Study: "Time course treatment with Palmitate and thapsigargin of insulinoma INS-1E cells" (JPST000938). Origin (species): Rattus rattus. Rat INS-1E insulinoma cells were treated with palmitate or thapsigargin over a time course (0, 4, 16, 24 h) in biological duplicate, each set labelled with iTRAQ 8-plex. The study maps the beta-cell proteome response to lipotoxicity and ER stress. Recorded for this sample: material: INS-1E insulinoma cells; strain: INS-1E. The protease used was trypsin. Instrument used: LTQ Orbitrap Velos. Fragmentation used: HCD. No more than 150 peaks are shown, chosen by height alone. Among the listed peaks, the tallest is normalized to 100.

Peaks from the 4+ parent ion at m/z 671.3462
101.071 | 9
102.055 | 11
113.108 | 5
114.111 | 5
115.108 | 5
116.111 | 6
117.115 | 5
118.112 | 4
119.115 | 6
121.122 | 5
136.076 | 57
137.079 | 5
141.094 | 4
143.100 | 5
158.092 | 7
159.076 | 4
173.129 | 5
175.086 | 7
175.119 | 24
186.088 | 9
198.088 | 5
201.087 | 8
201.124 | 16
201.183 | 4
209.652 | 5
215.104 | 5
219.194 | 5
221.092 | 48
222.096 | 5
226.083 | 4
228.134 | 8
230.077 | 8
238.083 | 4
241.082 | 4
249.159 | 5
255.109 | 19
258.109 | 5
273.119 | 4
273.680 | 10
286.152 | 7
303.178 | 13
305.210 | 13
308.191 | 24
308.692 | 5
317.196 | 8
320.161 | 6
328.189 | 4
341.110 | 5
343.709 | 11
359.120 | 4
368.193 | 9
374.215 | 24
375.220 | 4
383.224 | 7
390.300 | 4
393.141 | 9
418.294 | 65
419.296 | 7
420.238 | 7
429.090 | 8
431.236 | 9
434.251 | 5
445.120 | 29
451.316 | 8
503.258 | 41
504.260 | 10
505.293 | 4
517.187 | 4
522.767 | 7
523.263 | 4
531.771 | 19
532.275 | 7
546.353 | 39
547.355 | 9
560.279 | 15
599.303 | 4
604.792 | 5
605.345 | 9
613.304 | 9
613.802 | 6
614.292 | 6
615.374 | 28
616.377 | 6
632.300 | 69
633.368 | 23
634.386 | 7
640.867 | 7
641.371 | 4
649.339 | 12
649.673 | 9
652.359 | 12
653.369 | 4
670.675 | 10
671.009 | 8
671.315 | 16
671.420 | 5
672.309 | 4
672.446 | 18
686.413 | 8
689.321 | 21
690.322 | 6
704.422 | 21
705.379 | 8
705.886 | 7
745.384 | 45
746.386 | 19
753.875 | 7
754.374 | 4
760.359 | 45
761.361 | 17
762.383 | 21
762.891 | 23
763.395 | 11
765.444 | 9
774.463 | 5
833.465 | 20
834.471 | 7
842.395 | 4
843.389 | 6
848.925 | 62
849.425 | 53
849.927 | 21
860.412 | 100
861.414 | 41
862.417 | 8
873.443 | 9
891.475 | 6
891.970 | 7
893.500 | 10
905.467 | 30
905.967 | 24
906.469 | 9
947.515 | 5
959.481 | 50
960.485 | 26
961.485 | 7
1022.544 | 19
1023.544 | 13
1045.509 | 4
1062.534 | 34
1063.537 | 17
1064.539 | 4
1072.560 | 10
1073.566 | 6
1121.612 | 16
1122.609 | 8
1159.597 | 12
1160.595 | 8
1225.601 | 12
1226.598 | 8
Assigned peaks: 175.119 [y1], 303.178 [y2], 374.215 [y3], 503.258 [y4], 632.300 [y5], 745.384 [y6], 860.412 [y7], 959.481 [y8], 1072.560 [y9], 1159.597 [y10], 418.294 [b1], 546.353 [b2], 704.422 [b4], 833.465 [b5], 947.515 [b6], 1062.534 [b7], 1225.601 [b8], 158.092 [y1-NH3], 286.152 [y2-NH3], 614.292 [y5-H2O], 842.395 [y7-H2O], 843.389 [y7-NH3], 615.374 [b3-H2O], 686.413 [b4-H2O], 1045.509 [b7-NH3], 390.300 [a1], 159.076 [internal-SA], 173.129 [internal-SL-CO], 186.088 [internal-NA], 201.087 [internal-AE], 201.124 [internal-SL], 215.104 [internal-VD], 228.134 [internal-IN], 230.077 [internal-ND], 255.109 [internal-NAS-H2O], 273.119 [internal-NAS], 328.189 [internal-LVD], 341.110 [internal-END-H2O], 359.120 [internal-END], 393.141 [internal-NDY], 101.071 [imm. Q], 102.055 [imm. E], 136.076 [imm. Y], 305.210 [intact tag], 113.108 [reporter ion], 114.111 [reporter ion], 115.108 [reporter ion], 116.111 [reporter ion], 117.115 [reporter ion], 118.112 [reporter ion], 119.115 [reporter ion], 121.122 [reporter ion], 137.079 [imm. Y M+1], 375.220 [y3 M+1], 419.296 [b1 M+1], 504.260 [y4 M+1], 547.355 [b2 M+1], 616.377 [b3-H2O M+1], 746.386 [y6 M+1], 834.471 [b5 M+1], 861.414 [y7 M+1], 862.417 [y7 M+2], 960.485 [y8 M+1], 961.485 [y8 M+2], 1063.537 [b7 M+1], 1064.539 [b7 M+2], 1073.566 [y9 M+1], 1160.595 [y10 M+1], 1226.598 [b8 M+1]
Proposed sequence: [iTRAQ8plex]-LQSAENDYINASLVDIEEAQR
Reliability: very strong, 99%
Modified residues: an iTRAQ 8-plex tag on the N-terminus
Mass error: +3.9 ppm
Share of listed intensity explained: 53%
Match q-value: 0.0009
Source protein: Tyrosine-protein phosphatase non-receptor type 2 (Ptpn2, P35233)
Location: 61-81
Observed mass: 2681.356 Da